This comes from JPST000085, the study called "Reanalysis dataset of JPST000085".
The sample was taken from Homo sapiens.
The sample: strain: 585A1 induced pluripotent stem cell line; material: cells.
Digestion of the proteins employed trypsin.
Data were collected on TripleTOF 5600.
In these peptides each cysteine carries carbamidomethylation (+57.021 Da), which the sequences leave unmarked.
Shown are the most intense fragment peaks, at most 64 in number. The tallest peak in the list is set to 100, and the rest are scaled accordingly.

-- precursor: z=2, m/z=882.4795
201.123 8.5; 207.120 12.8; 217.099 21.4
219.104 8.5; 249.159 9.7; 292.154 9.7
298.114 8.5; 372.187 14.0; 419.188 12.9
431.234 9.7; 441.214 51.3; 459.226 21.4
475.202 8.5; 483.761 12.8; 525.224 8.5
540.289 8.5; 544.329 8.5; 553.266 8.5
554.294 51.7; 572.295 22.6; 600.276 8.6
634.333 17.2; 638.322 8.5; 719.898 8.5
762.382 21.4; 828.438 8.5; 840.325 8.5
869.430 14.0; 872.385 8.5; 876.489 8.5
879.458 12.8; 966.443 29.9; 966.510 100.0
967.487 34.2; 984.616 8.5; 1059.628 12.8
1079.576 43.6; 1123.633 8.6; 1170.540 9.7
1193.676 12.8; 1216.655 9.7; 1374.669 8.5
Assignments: y7 (869.43) | y8 +P (966.51) | y9 +I (1079.58) | y9^2+ (540.29) | b3 +[Gln->pyro-Glu]-QIF (372.19) | b4 +S (459.23) | b4-H2O (441.21) | b5-H2O (554.29) | SL internal (201.12) | HINC internal (525.22)
Proposed sequence: [Gln->pyro-Glu]-QIFSLIIPGHINCIR
Confidence: 0.90
Calculated mass: 1762.9552 Da
Error: -6.1 ppm
Share of listed intensity explained: 45%
Backbone bonds with an ion: 5 of 14
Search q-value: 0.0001
Species: Homo sapiens
Stretches of unproven order: Q1-F3, G9-R15